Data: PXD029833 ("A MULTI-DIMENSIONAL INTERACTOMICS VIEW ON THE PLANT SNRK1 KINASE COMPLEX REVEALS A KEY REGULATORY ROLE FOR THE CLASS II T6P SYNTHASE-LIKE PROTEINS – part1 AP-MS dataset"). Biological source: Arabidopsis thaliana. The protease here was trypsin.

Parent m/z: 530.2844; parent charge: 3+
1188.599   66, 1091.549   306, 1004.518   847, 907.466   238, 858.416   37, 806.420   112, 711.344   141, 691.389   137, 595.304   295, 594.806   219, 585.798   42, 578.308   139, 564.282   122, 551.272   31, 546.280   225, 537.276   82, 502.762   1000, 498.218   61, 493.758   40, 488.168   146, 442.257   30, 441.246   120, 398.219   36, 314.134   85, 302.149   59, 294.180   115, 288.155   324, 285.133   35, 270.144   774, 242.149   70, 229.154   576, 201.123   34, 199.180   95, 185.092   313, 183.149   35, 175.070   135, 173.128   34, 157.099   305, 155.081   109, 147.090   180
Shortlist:
- SSLLPSPTDLHFFK, probability 0.99
Elemental formula: C75H113N17O21
Mass error: +1.1 ppm
Share of listed intensity explained: 77%
Bond coverage: 11 of 13
Order not shown by the fragments: F13-K14
Peak labels: y2 294.18, y3 441.25, y4 578.31, y5 691.39, y6 806.42, y7 907.47, y8 1004.52, y8^2 502.76, y9 1091.55, y9^2 546.28, y10 1188.60, y10^2 594.81, b2 175.07, b3 288.16, y8-H2O^2 493.76, y9-H2O^2 537.28, y10-H2O^2 585.80, b3-H2O 270.14, internal SL-CO 173.13, internal PS 185.09, internal SL 201.12, internal HF 285.13, internal PTD 314.13, internal LHF 398.22, internal PSPTD 498.22, internal PTDLHF 711.34, y10^2 isotope 595.30